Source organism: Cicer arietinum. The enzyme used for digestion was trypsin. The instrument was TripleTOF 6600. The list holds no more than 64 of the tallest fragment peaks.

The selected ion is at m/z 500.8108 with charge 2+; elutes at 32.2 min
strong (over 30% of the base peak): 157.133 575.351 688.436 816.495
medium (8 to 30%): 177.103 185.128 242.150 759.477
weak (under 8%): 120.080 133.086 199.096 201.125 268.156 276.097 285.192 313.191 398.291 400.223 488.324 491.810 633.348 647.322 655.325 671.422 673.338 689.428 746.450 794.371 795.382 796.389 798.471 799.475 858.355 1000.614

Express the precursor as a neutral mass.
It comes to 999.607 Da, via (m/z − 1.00728) × 2.

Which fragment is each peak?
y4 488.32
y5 +S 575.35
y6 +L 688.44
y7 +A 759.48
y8 +G 816.50
b2 +AL 185.13
b3 +G 242.15
b4 +A 313.19
y8-NH3 799.48
a2 157.13
a4 285.19
prec-H2O²⁺ 491.81
prec 1000.61
internal LS 201.13

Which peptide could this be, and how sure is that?
ALGALSSLIR (confidence 0.99)

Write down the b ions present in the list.
b2, b3 and b4.

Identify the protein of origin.
Hsp70 nucleotide exchange factor fes1-like isoform X1 (LOC101515362, A0A1S2YLF4), residues 162 to 171.

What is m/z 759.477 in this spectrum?
m/z 759.477 corresponds to y7, i.e. the last 7 residues (ALSSLIR), charge 1+.

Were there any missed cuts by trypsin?
None present.